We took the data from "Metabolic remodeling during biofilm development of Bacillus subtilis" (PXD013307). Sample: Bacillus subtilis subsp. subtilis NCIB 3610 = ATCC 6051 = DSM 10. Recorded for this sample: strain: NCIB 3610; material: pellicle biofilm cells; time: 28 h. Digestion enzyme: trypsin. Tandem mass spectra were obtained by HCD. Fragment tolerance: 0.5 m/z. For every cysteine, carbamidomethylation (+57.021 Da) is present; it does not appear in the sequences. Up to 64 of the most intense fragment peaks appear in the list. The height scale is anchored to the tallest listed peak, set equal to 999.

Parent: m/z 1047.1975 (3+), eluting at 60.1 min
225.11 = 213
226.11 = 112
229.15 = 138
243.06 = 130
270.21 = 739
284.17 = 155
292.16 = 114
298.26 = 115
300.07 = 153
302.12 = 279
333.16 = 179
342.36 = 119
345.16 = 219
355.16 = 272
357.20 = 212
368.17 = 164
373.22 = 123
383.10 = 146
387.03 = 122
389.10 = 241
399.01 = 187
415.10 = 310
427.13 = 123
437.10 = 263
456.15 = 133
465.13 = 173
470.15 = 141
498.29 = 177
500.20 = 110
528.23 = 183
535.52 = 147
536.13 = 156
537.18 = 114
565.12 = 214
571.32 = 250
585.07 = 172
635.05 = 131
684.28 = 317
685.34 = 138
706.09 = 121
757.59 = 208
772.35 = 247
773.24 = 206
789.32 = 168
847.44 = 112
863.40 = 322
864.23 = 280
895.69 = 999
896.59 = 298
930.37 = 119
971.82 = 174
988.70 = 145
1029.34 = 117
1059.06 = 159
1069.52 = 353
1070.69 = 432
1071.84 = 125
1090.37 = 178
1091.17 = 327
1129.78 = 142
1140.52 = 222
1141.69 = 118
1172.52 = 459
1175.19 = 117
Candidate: VGLIDADIYGFSVPDMM(ox)GITVRPTIEGEK
Confidence: likely, 65%
Other possibilities: VGLIDADIYGFSVPDM(ox)MGITVRPTIEGEK - unlikely, 25%
Positional isomers that this scan does not fully resolve.
Protein's organism: Bacillus subtilis | Neutral mass: 3138.571 Da
Fragment annotation for the first candidate: 270.21 = b3, 333.16 = y3, 383.10 = b4, 498.29 = b5, 565.12 = y15 3+ or y10 2+, 684.28 = b7, 685.34 = b7 iso1, 789.32 = y14 2+, 895.69 = y16 2+, 988.70 = y18 2+, 1090.37 = y20 2+, 1172.52 = y21 2+, 1175.19 = b22-H2O 2+